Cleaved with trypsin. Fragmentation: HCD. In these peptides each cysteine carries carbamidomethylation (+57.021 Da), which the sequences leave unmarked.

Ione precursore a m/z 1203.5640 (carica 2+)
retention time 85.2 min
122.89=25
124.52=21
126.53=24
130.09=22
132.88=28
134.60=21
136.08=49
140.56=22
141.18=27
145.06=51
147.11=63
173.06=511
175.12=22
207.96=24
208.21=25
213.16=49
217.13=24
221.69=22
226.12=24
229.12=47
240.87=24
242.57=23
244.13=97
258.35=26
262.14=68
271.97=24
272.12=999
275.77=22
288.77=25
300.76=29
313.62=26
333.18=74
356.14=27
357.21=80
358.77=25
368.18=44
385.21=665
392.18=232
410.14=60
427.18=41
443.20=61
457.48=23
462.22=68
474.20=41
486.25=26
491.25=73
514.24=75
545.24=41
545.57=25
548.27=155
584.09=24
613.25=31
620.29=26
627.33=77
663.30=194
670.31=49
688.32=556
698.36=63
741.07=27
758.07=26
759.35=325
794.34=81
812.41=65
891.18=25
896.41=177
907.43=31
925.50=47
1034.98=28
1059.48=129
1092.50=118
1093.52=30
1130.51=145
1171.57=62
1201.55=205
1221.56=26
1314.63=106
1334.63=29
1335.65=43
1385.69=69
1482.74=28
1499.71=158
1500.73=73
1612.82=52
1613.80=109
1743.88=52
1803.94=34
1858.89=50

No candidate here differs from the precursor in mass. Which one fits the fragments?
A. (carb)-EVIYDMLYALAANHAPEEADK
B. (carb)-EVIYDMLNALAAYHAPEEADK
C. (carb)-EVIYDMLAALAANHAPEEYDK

B

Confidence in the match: very high
Fragment matches: y1 (147.11) | y2 (262.14) | y3 (333.18) | y4 (462.22) | y6 (688.32) | y7 (759.35) | y8 (896.41) | y9 (1059.48) | y10 (1130.51) | y11 (1201.55) | y12 (1314.63) | y14 (1499.71) | b1 (173.06) | b2 (272.12) | b3 (385.21) | b4 (548.27) | b5 (663.30) | b6 (794.34) | b7 (907.43) | b9 (1092.50) | y1-NH3 (130.09) | y6-H2O (670.31) | a1 (145.06) | a2 (244.13) | a3 (357.21) | internal-VI (213.16) | internal-PEE (356.14) | internal-IYD (392.18) | internal-YDM (410.14) | internal-APEE (427.18) | internal-AAYH (443.20) | internal-DMLN (474.20) | internal-VIYD (491.25) | imm(Y) (136.08)